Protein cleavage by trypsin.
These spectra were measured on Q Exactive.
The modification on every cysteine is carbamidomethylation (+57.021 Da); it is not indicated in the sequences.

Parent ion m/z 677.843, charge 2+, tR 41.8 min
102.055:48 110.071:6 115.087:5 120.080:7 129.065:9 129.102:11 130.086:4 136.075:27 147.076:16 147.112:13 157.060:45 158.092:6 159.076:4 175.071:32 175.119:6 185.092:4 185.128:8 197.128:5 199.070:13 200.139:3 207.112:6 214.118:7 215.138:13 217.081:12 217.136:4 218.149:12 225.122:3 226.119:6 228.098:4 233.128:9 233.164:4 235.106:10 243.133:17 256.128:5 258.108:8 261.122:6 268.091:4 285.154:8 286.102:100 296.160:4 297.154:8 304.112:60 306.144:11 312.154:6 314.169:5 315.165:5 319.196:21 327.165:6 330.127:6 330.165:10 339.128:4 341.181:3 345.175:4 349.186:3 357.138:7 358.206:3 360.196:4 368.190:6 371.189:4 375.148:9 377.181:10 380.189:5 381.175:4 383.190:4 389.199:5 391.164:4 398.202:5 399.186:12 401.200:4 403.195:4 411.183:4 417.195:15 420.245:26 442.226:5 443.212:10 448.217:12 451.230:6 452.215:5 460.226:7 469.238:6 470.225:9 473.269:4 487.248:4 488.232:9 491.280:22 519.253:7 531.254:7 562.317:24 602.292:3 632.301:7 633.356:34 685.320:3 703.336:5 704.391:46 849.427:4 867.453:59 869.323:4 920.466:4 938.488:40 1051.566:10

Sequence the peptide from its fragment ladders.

A neutral mass of 1353.671 Da follows from the precursor at m/z 677.843 with charge 2+.

y series (read from the C-terminus; start 19.018, water plus a proton):
y1 147.112: +128.094 = K
y2 218.149: +71.037 = A
y3 319.196: +101.047 = T
y4 420.245: +101.049 = T
y5 491.280: +71.035 = A
y6 562.317: +71.037 = A
y7 633.356: +71.039 = A
y8 704.391: +71.035 = A
y9 867.453: +163.062 = Y
y10 938.488: +71.035 = A
y11 1051.566: +113.078 = L/I
Step from the final y ion to the whole peptide (MH+): 303.11 = an unresolved gap

b ions read from the N-terminal end; the starting point is a proton (1.007):
b2 175.071: +174.064 = a gap consistent with S + S
b3 304.112: +129.041 = E
b4 417.195: +113.083 = L/I
b5 488.232: +71.037 = A

What the steps support is [174.064 Da]ELAYAAAATTAK; they leave the rest open. L is written for L/I.

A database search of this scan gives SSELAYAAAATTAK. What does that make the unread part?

SS weighs 174.064, for the gap of 174.064.
Peptide mass: 1353.678 Da (calculated).

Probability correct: 0.99
Peak assignments: 147.11 y1+; 218.15 y2+; 319.20 y3+; 420.25 y4+; 491.28 y5+; 562.32 y6+; 633.36 y7+; 704.39 y8+; 867.45 y9+; 938.49 y10+; 1051.57 y11+; 175.07 b2+; 304.11 b3+; 417.20 b4+; 488.23 b5+; 129.10 y1-H2O+; 130.09 y1-NH3+; 200.14 y2-H2O+; 473.27 y5-H2O+; 157.06 b2-H2O+; 286.10 b3-H2O+; 399.19 b4-H2O+; 470.23 b5-H2O+; 147.08 a2+; 389.20 a4+; 185.13 LA internal; 199.07 SE-H2O internal; 207.11 AY-CO internal; 214.12 AAA internal; 215.14 EL-CO internal; 217.08 SE internal; 225.12 EL-H2O internal; 235.11 AY internal; 243.13 EL internal; 285.15 AAAA internal; 296.16 ELA-H2O internal; 306.14 AYA internal; 312.15 SEL-H2O internal; 314.17 ELA internal; 315.17 AAAT internal; 330.17 SEL internal; 345.18 AATT internal; 377.18 AYAA internal; 401.20 SELA internal; 102.06 immonium E; 136.08 immonium Y